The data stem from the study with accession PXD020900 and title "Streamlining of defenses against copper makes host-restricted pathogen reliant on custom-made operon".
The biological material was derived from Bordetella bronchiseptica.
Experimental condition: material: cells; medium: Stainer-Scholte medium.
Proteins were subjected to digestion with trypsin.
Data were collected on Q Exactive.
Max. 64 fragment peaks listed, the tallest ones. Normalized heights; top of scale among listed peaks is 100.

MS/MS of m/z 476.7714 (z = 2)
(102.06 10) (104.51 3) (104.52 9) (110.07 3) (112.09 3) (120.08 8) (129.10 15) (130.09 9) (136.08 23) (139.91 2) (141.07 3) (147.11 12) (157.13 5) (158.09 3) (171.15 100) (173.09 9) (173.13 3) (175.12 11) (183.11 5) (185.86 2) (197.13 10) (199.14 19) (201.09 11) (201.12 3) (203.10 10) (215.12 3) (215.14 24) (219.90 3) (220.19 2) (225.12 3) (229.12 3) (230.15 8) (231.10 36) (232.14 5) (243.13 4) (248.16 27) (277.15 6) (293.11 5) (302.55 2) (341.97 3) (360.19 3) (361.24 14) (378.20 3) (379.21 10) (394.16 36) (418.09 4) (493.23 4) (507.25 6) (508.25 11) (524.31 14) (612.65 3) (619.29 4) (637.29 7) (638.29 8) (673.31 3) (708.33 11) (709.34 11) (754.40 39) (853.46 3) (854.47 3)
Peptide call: VVTEYLTK (99%)
Modified residues: none
Chemical formula: C44H73N9O14
Calculated monoisotopic mass: 951.5277 Da
Explained intensity: 73%
Bond coverage: 6 of 7
Observed mass: 951.528 Da
Interpreted peaks: 102.06 = Imm-E | 129.10 = y1-H2O | 130.09 = y1-NH3 | 136.08 = Imm-Y | 147.11 = y1 | 171.15 = a2 | 173.13 = int(VT-CO) | 183.11 = int(VT-H2O) | 197.13 = int(LT-H2O) | 199.14 = b2 | 201.12 = int(VT) | 203.10 = int(TE-CO) | 215.14 = int(LT) | 230.15 = y2-H2O | 231.10 = int(TE) | 248.16 = y2 | 277.15 = int(YL) | 293.11 = int(EY) | 360.19 = int(YLT-H2O) | 361.24 = y3 | 378.20 = int(YLT) | 394.16 = int(TEY) | 493.23 = int(VTEY) | 507.25 = int(TEYL) | 524.31 = y4 | 754.40 = y6 | 853.46 = y7 | 854.47 = y7 isotope
Further peaks fit a co-eluting peptide: ELAEEFGR (2+), giving 175.12 = y1 | 232.14 = y2 | 243.13 = b2 | 379.21 = y3 | 508.25 = y4 | 637.29 = y5 | 708.33 = y6